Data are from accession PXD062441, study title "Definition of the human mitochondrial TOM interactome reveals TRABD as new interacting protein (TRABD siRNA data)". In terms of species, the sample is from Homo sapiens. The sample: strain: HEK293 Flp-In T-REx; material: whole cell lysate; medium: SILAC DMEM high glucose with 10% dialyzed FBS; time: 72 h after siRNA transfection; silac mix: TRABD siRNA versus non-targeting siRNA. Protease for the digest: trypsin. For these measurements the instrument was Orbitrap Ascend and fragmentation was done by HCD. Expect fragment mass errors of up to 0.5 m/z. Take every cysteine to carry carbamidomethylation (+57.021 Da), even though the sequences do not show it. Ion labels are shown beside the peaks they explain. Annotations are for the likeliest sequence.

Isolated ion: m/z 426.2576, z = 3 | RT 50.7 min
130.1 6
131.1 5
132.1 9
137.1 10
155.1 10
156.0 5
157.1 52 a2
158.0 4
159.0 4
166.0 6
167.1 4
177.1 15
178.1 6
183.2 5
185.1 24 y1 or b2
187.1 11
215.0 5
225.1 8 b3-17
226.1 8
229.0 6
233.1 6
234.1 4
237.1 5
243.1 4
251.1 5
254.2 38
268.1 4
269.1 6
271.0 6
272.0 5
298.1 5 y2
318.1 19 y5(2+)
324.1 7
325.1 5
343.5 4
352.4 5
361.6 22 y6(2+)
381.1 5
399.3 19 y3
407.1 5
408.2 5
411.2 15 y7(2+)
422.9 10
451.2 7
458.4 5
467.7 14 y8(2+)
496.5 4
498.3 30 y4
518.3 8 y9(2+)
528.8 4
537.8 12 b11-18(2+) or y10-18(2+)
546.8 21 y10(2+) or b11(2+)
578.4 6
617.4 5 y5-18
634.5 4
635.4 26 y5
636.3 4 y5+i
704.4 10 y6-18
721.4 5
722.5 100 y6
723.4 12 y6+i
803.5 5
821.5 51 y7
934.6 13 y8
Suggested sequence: ALGTLVSHVTLR[+10.0083]
Chance of being right: 99%
Molecular formula: C50[13C]6H99N13[15N]4O16 | Precursor mass error: -2.2 ppm | Cleavages seen: 8 of 11 | Taxon: Homo sapiens | Neutral mass: 1275.751 Da | Order not shown by the fragments: A1-G3, L11-R12